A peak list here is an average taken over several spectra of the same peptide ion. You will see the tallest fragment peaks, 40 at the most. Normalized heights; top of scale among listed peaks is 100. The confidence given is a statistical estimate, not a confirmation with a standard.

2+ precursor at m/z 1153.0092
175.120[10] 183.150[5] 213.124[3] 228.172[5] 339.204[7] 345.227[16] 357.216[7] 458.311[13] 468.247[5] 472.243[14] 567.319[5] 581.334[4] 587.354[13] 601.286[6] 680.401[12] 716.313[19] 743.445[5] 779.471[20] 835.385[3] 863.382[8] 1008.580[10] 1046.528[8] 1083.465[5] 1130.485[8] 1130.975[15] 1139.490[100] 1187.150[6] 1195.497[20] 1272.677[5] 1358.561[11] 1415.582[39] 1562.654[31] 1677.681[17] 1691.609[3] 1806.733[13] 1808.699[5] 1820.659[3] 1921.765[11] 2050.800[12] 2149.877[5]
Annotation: 175.120 (y1), 228.172 (b2), 339.204 (b3-H2O), 345.227 (y3), 357.216 (b3), 458.311 (y4), 472.243 (b4), 587.354 (y5), 601.286 (b5), 716.313 (b6), 743.445 (y7), 835.385 (a7), 863.382 (b7), 1083.465 (b9)
Suggested sequence: KVEDEDFGYC(cam)ESCGVEIGIR (secure)
Modifications: carbamidomethylation on C10
Formula: C97H149N25O36S2
Calculated monoisotopic mass: 2304.0038 Da
Intensity explained: 26%
Protein's organism: Escherichia coli
Residues the ladder does not order: K1-V2, G8-Y9, C10-C13, G14-V15, G18-I19

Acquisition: The analysed material came from Escherichia coli. Fragmentation | HCD.